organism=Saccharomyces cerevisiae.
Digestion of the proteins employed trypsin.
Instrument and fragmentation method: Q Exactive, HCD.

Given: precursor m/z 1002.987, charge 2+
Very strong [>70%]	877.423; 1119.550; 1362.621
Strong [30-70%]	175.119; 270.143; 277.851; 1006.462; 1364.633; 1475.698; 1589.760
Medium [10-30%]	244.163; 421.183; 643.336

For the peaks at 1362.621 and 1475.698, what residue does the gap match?
The separation is 113.077, consistent with leucine or isoleucine (L/I) at residue mass 113.084.

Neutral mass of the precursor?
The calculation (m/z − 1.00728) × 2 returns 2003.959 Da.

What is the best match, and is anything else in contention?
#1 SSIQNLNELESQLQMDR [confident]

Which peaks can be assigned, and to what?
175.119 [y(1)] | 421.183 [y(3)] | 877.423 [y(7)] | 1006.462 [y(8)] | 1119.550 [y(9)] | 1362.621 [y(11)] | 1475.698 [y(12)] | 1589.760 [y(13)] | 643.336 [b(6)] | 270.143 [b(3)-H2O]

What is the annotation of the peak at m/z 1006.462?
What appears at m/z 1006.462 is y(8), namely the last 8 residues (ESQLQMDR), charge 1+.

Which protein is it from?
Structural maintenance of chromosomes protein 3 (SMC3, P47037), residues 412 to 428.

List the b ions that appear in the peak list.
b6.